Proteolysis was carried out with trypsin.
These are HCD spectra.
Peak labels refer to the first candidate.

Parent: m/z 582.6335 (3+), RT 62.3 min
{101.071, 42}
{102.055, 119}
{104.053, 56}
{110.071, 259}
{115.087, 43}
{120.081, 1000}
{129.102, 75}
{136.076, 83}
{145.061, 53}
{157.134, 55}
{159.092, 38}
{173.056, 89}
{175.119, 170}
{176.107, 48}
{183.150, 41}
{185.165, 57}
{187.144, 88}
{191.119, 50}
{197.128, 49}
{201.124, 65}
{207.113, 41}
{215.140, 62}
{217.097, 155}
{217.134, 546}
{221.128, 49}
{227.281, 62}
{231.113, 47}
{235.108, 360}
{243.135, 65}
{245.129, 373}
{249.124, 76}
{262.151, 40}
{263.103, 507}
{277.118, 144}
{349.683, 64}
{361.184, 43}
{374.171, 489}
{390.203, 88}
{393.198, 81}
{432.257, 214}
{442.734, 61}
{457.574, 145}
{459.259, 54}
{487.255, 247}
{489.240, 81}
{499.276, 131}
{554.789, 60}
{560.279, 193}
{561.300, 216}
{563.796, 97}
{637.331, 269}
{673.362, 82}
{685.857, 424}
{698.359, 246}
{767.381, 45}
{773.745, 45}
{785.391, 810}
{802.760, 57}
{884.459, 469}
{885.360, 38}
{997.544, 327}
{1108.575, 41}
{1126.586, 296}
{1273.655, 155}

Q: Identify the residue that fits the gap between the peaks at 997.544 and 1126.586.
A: They sit 129.042 apart, and that matches glutamate (E) (residue mass 129.043).

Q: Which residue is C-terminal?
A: That is arginine (R).

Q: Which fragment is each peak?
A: 102.055 -> imm E, 110.071 -> imm H, 120.081 -> imm F, 175.119 -> y1, 201.124 -> internal LS, 215.140 -> internal EL-CO, 217.134 -> internal PF-CO, 235.108 -> a2, 243.135 -> internal EL, 245.129 -> internal PF, 249.124 -> internal FE-CO, 262.151 -> y2, 263.103 -> b2, 277.118 -> internal FE, 349.683 -> y6^2, 374.171 -> internal PFE, 390.203 -> internal FEL, 393.198 -> y7^2, 432.257 -> y4, 442.734 -> y8^2, 457.574 -> y12^3, 487.255 -> internal IPFE, 499.276 -> y9^2, 554.789 -> y10-H2O^2, 561.300 -> y5, 563.796 -> y10^2, 637.331 -> y11^2, 685.857 -> y12^2, 698.359 -> y6, 767.381 -> y7-H2O, 785.391 -> y7, 884.459 -> y8, 997.544 -> y9, 1108.575 -> y10-H2O, 1126.586 -> y10, 1273.655 -> y11

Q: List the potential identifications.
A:
1) FDIPFELVSHEGLSR 0.99